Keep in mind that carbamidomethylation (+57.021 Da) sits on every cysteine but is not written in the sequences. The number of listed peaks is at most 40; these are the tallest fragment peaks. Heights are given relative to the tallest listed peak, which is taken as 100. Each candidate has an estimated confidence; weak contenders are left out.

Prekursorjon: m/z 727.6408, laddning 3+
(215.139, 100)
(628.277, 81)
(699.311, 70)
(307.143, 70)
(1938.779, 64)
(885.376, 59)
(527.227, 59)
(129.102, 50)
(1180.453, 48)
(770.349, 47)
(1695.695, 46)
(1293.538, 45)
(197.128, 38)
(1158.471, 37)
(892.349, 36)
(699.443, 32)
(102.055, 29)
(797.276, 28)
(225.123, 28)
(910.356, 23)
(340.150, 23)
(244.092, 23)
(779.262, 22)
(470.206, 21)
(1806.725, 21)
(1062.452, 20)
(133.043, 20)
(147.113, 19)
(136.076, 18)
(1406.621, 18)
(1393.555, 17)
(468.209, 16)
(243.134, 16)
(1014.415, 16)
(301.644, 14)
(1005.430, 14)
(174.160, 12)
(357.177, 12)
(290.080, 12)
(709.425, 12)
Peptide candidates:
1) ELDQCEILGSEDAATGYCK, carrying a sodium ion in place of a proton (+21.982 Da) at an undetermined site: probable
Protein match: Fetuin-B (fetub.L, A0A1L8GA27)
Location: 220-238
Organism: Xenopus laevis
Measured neutral mass: 2179.901 Da
Peak labels: a2 (215.139); y5 (628.277); y6 (699.311); y2 (307.143); y17 (1938.779); y8 (885.376); y4 (527.227); y1-H2O (129.102); y7 (770.349); y15 (1695.695); y11 (1158.471); b7-H2O (892.349); a1 (102.055); b6 (797.276); b2-H2O (225.123); b7 (910.356); b3-H2O (340.150); internal-DQ (244.092); b6-H2O (779.262); y3 (470.206); y16-NH3 (1806.725); b9-H2O (1062.452); imm(C(cam)) (133.043); y1 (147.113); imm(Y) (136.076); b12-H2O (1393.555); b4-H2O (468.209); b2 (243.134); y9 (1014.415); b8-H2O (1005.430); internal-LDQ (357.177)

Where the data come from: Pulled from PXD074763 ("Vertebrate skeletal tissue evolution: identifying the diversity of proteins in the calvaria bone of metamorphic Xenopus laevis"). The sample was taken from Xenopus laevis. Sample conditions: material: calvaria bone (frontoparietal); time: stage NF60 (metamorphic tadpole). Digestion was done with trypsin. Measured on Q Exactive HF-X. Multiply charged fragments may be listed at their singly charged m/z, since the data were charge-deconvoluted.